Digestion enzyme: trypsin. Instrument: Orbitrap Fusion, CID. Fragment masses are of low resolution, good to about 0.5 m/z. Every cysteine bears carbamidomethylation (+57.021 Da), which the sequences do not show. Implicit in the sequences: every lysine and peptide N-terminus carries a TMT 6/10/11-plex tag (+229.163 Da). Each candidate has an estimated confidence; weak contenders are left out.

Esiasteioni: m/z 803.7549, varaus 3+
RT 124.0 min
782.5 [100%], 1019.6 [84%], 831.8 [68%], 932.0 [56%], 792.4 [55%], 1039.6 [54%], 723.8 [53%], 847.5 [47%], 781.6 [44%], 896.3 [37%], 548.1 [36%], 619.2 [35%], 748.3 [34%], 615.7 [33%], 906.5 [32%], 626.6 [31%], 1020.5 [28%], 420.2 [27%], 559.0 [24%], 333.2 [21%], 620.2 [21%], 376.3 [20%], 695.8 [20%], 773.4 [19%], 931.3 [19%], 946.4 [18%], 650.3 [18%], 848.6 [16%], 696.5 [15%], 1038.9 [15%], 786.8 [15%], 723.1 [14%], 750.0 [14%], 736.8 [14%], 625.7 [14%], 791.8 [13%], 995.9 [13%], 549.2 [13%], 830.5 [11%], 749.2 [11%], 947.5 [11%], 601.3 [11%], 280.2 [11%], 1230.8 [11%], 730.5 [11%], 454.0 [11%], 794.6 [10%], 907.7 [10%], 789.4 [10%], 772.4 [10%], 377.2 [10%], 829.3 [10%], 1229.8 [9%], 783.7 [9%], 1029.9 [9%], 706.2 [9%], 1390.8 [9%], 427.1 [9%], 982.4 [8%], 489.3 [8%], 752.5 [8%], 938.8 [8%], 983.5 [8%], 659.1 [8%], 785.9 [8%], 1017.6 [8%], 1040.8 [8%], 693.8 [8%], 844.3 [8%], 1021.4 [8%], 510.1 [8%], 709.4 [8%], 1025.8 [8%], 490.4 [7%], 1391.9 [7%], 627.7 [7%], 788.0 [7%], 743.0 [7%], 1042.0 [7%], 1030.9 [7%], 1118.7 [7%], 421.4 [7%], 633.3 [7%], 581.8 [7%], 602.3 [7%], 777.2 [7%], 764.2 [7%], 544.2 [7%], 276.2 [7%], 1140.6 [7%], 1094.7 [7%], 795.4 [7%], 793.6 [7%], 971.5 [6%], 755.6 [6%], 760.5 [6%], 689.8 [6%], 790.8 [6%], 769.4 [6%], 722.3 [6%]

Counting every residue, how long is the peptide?
22 residues in total.

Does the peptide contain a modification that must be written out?
No reportable modification.

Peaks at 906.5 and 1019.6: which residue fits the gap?
The difference is 113.1, which corresponds to leucine or isoleucine (L/I), residue mass 113.1.

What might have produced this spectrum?
GTGTSSGELPISFVVEAQSGTR (confidence 0.99)

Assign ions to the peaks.
276.2 (y2) | 333.2 (y3) | 420.2 (y4) | 619.2 (y6) | 748.3 (y7) | 847.5 (y8) | 946.4 (y9) | 1390.8 (y13) | 695.8 (y13 2+) | 752.5 (y14 2+) | 633.3 (b5) | 906.5 (b8) | 1019.6 (b9) | 615.7 (b11 2+) | 659.1 (b12 2+) | 831.8 (b15 2+) | 896.3 (b16 2+) | 932.0 (b17 2+) | 601.3 (y6-H2O) | 581.8 (y11-H2O 2+) | 421.4 (y4 isotope) | 749.2 (y7 isotope) | 848.6 (y8 isotope) | 907.7 (b8 isotope) | 947.5 (y9 isotope) | 1020.5 (b9 isotope) | 1391.9 (y13 isotope)